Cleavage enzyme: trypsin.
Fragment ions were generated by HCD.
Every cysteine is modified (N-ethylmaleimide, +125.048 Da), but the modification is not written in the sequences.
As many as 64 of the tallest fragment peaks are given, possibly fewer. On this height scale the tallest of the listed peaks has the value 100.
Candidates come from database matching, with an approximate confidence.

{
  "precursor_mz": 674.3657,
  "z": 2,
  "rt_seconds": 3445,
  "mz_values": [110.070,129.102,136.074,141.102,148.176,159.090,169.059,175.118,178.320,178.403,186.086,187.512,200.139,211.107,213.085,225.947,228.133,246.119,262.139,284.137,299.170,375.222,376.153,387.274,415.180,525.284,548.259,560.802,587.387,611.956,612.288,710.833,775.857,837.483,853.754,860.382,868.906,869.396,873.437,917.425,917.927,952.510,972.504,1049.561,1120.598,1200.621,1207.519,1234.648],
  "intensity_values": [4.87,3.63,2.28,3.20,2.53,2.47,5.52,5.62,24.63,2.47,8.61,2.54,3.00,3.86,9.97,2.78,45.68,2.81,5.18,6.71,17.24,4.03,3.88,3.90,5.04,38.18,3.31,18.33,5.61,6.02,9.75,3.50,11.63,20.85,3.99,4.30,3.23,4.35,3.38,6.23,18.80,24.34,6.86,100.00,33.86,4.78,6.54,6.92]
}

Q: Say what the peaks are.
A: 175.12 = y1 +R; 387.27 = y3 +VL; 587.39 = y5 +TV; 837.48 = y7 +YS; 952.51 = y8 +D; 1049.56 = y9 +P; 525.28 = y9(2+); 1120.60 = y10 +A; 560.80 = y10(2+); 1234.65 = y11 +N; 228.13 = b2 +IN; 299.17 = b3 +A; 211.11 = b2-NH3; 200.14 = a2; 186.09 = int(NA); 213.09 = int(PD); 376.15 = int(PDY); 136.07 = immonium Y

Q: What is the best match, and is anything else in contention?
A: {"INAPDYSTVVLR": "confident, 99%"}

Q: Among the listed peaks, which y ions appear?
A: y1, y3, y5, y7, y8, y9, y10 and y11.

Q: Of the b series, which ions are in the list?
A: b2 and b3.

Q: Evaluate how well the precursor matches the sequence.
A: Calc. m/z 674.3670, error -1.9 ppm.